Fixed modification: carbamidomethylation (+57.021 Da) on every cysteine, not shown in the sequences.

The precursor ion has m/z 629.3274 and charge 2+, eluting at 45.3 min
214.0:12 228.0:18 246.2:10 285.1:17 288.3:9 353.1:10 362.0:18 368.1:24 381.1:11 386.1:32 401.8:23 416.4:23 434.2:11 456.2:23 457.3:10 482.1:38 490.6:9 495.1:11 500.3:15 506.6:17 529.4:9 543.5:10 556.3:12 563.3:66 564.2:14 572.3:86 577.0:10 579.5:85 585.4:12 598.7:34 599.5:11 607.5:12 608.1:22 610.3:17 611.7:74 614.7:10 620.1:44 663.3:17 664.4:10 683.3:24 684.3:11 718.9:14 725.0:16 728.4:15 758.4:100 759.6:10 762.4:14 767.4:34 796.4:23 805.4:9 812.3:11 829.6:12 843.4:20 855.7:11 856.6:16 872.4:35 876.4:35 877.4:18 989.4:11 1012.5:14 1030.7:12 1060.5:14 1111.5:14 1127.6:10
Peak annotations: y2 246.2 | y7 758.4 | y8 872.4 | y11(2+) 572.3 | b2 228.0 | b3 285.1 | b4 386.1 | b5 500.3 | b8 812.3 | b10 1012.5 | b11 1111.5 | b4-18 368.1 | b5-18 482.1 | precursor-18(2+) 620.1 | y7 M+1 759.6
Peptide candidates:
1. (+43.01)-ALGTNPTNAEVK - 90%
Mods: carbamylation on the N-terminus
Formula: C52H88N16O20
Calculated mass: 1256.6361 Da
Precursor error: +3.3 ppm
Explained intensity: 33%
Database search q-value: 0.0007
Protein match: Myosin light chain 1/3, skeletal muscle isoform (Myl1, P05977)
Protein positions: 75-86
Taxon: Mus musculus
Precursor neutral mass: 1256.640 Da
Residues the ladder does not order: P6-N8, A9-E10

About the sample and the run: The sample material stems from Mus musculus. Peptides were generated by digestion with trypsin. Measured on LTQ Orbitrap Elite (CID). Fragment tolerance: 0.5 m/z.